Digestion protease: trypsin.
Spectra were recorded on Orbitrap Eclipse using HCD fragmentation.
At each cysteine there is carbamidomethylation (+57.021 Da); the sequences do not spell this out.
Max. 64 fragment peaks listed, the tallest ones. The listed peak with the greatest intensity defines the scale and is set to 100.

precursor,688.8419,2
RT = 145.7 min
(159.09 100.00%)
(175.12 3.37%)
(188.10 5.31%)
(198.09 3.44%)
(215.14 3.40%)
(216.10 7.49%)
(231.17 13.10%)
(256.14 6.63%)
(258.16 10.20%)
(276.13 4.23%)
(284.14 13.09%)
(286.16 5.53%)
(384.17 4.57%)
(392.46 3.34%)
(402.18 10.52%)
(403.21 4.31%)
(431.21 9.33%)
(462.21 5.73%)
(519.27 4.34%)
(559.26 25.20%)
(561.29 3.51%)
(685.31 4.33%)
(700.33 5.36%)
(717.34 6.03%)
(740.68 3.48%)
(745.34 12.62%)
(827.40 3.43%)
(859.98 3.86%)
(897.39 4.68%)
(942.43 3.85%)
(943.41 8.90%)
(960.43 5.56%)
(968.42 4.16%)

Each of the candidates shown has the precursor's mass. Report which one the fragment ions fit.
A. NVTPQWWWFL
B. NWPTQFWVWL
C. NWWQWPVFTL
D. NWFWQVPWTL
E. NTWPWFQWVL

Candidate E: NTWPWFQWVL.

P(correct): 99%
Peak annotations: y2 231.17 | b2 216.10 | b3 402.18 | b5 685.31 | b7 960.43 | b2-H2O 198.09 | b3-H2O 384.17 | b7-H2O 942.43 | b7-NH3 943.41 | a2 188.10 | internal WP-CO 256.14 | internal FQ 276.13 | internal WP 284.14 | internal PWF 431.21 | internal WFQ 462.21 | internal PWFQ 559.26 | internal PWFQW 745.34 | Imm-W 159.09